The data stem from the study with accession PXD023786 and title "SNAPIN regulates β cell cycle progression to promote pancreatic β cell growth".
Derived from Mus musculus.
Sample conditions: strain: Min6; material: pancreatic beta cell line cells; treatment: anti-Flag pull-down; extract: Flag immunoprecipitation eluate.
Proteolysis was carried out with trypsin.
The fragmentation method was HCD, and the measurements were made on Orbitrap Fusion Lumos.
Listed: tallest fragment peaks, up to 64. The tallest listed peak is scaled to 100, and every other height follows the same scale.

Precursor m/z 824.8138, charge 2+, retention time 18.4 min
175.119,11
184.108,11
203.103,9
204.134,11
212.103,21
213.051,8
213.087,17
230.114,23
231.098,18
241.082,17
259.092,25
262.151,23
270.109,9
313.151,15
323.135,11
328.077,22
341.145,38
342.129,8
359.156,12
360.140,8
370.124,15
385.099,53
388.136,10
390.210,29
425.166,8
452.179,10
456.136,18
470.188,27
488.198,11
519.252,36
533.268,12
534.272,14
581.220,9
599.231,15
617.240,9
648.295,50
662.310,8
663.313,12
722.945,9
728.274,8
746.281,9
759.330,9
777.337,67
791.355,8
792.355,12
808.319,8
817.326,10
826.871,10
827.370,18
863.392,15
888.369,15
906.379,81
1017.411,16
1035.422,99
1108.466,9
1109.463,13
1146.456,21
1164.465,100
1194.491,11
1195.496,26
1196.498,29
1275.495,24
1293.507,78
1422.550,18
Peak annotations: 204.134 (y(2) +GK), 533.268 (y(6)), 662.310 (y(7) +E), 791.355 (y(8) +E), 213.051 (b(2) +DN(-nh3)), 328.077 (b(3) +D), 385.099 (b(4) +G), 456.136 (b(5) +A)
Top hit: DN(-nh3)DGASDEAEEGGSQGK
Certainty: 0.40
Not ruled out: none close